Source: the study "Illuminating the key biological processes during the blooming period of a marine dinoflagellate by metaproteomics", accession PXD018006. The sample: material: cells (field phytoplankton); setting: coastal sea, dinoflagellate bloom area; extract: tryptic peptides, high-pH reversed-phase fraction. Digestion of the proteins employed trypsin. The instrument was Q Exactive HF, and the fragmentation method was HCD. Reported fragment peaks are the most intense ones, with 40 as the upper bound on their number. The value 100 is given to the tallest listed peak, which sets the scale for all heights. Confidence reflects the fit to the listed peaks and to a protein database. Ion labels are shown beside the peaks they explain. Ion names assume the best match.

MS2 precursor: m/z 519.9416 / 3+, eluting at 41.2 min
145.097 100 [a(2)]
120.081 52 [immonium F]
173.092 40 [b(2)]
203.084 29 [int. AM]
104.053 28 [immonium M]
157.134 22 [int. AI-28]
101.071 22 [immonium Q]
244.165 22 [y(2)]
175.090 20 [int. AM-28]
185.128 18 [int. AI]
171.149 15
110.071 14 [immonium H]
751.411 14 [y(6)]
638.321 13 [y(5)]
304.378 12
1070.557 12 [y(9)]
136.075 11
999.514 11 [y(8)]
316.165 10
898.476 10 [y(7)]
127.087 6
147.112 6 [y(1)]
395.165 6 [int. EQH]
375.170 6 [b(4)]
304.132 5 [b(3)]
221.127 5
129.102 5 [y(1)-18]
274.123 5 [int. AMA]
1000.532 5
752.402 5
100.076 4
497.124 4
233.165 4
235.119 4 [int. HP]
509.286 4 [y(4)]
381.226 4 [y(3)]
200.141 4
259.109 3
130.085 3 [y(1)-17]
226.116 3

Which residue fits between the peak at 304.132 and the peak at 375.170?
Subtraction gives 71.038, which matches the residue mass of alanine (A) (71.037).

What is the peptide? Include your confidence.
TAMAIATFLEQHPK
Confidence in the match: 99%
Lower-ranked matches: none

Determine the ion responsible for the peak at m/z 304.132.
The ion b(3) accounts for m/z 304.132: the first 3 residues (TAM), charge 1+.